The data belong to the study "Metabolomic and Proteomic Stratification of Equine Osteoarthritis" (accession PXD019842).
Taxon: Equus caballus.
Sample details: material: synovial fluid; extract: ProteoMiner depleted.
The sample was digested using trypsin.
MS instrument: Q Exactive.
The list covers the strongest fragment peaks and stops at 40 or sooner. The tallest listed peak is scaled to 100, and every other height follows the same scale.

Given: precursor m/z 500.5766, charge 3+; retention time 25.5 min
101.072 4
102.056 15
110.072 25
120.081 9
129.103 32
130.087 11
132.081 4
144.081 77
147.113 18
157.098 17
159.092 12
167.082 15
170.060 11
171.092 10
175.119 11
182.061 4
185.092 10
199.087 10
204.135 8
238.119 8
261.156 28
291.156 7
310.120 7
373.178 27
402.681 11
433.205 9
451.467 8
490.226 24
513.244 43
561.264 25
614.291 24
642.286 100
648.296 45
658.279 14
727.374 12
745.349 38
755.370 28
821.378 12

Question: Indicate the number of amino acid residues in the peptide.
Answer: Residue count: 16.

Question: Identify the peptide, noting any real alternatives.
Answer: GRSPDELPSAGGDGGK [very high, 99%]

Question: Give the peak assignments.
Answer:
| m/z | ion |
|---|---|
| 102.056 | imm E |
| 129.103 | y(1)-H2O |
| 130.087 | y(1)-NH3 |
| 147.113 | y(1) |
| 157.098 | internal SP-CO |
| 167.082 | internal SP-H2O |
| 185.092 | internal SP |
| 204.135 | y(2) |
| 261.156 | y(3) |
| 373.178 | y(9)^2 |
| 433.205 | y(5) |
| 490.226 | y(6) |
| 513.244 | b(5) |
| 561.264 | y(7) |
| 614.291 | a(6) |
| 642.286 | b(6) |
| 648.296 | y(8) |
| 727.374 | a(7) |
| 745.349 | y(9) |
| 755.370 | b(7) |

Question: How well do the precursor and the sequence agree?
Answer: The mass error is +4.5 ppm, as the calculated m/z is 500.5743.

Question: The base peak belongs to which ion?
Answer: That's b(6) at m/z 642.286, in other words the first 6 residues (GRSPDE), charge 1+.